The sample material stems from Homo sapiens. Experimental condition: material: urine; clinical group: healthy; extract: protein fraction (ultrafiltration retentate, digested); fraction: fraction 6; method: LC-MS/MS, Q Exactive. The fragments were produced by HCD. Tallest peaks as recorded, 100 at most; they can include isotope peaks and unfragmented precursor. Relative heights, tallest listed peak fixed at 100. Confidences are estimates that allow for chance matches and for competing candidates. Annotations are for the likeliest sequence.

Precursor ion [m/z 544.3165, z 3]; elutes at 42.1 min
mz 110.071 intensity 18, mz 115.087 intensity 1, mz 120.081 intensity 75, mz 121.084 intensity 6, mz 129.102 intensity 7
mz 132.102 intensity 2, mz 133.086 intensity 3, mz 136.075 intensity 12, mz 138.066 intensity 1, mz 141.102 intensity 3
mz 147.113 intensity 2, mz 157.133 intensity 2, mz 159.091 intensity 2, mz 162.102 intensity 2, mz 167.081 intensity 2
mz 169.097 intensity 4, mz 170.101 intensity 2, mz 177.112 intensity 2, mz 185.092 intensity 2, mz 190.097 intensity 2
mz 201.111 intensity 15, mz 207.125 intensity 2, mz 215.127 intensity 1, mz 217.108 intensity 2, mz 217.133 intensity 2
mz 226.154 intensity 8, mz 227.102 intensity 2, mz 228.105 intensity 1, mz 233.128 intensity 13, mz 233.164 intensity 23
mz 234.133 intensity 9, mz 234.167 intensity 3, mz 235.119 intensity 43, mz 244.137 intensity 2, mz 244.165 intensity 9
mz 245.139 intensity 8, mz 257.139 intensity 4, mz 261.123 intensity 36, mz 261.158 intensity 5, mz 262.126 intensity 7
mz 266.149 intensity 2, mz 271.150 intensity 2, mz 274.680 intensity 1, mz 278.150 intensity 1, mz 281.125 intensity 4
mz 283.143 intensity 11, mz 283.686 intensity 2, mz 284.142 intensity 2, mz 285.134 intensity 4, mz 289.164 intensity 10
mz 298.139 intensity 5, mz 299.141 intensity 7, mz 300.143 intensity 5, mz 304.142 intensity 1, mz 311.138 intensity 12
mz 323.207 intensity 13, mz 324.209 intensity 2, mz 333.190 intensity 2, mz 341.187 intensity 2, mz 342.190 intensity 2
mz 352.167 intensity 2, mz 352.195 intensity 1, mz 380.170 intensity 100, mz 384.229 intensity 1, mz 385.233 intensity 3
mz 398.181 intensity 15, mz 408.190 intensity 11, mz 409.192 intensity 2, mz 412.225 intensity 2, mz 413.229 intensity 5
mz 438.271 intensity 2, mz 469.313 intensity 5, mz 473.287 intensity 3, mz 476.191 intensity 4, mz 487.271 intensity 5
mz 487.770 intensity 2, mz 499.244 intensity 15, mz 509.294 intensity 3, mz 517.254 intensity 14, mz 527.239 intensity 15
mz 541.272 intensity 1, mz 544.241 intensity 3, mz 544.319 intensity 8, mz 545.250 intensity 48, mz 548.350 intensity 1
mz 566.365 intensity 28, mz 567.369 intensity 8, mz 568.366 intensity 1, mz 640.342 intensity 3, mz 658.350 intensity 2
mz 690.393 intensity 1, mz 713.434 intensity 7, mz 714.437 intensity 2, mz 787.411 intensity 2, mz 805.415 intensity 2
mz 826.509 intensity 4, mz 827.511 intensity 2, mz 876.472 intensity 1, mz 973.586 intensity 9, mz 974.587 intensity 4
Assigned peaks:
147.11 y1
244.17 y2
469.31 y4
566.37 y5
283.69 y5^2
713.43 y6
826.51 y7
973.59 y8
261.16 b2
658.35 b7
805.42 b8
129.10 y1-18
226.15 y2-18
541.27 b6-18
640.34 b7-18
787.41 b8-18
233.16 a2
544.32 precursor^3
323.21 PPK internal
120.08 Imm-F
121.08 Imm-F+i
234.17 a2+i
324.21 PPK internal+i
567.37 y5+i
714.44 y6+i
827.51 y7+i
974.59 y8+i
Top candidate: FLGGPSVFLFPPKPK 99%
Modified residues: none; Molecular formula: C83H123N17O17; Monoisotopic mass: 1629.9283 Da; Mass error: -0.4 ppm; Share of listed intensity explained: 31%; Neutral mass: 1629.928 Da